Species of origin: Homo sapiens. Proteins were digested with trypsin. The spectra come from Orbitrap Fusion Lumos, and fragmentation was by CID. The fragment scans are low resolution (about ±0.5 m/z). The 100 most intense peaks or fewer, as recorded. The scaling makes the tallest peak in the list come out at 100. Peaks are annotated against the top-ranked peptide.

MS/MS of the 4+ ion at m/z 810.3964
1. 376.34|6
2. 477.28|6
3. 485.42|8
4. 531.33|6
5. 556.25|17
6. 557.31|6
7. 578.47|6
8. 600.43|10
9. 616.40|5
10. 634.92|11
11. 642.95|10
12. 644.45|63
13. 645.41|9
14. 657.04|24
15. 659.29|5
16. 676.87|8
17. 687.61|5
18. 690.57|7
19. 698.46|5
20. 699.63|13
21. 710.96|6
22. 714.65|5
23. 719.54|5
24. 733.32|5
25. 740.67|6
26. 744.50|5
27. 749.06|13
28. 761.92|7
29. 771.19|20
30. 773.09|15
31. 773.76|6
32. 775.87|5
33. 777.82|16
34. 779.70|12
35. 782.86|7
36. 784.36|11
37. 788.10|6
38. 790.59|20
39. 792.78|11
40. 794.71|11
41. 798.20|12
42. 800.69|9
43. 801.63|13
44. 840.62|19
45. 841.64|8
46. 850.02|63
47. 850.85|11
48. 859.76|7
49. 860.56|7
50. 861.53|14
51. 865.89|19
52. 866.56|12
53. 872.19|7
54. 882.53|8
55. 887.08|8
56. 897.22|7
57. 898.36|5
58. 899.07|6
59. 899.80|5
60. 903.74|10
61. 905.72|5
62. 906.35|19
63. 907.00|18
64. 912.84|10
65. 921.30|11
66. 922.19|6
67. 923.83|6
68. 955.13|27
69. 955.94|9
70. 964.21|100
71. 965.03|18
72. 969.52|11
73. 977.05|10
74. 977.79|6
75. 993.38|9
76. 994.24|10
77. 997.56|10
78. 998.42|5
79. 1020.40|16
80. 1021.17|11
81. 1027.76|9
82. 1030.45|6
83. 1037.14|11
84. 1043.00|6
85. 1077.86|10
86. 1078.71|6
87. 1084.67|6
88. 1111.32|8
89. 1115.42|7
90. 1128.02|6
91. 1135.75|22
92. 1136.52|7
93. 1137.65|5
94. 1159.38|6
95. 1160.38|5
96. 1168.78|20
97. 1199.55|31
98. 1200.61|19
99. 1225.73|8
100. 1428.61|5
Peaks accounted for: y3 = 376.34, b3 = 531.33, y9^2 = 634.92, b4 = 644.45, b4 M+1 = 645.41, y10^2 = 699.63, y11^2 = 749.06, b12^2 = 771.19, y5 = 790.59, b6 = 840.62, b6 M+1 = 841.64, y13^2 = 850.02, b14^2 = 872.19, y6 = 903.74, y15^2 = 964.21, b7 = 969.52, b16-H2O^2 = 977.05, b8 = 1084.67, b18^2 = 1111.32, y18^2 = 1135.75, b19^2 = 1168.78, b9 = 1199.55, b9 M+1 = 1200.61
Suggested sequence: (tmt)-DGELPVEDDIDLSDVELDDLGK(tmt)DEL with a sodium ion in place of a proton (+21.982 Da) (unlocalised)
Confidence: fairly high, 90%
Protein match: Protein disulfide-isomerase A6 (PDIA6, Q15084); Observed mass: 3237.556 Da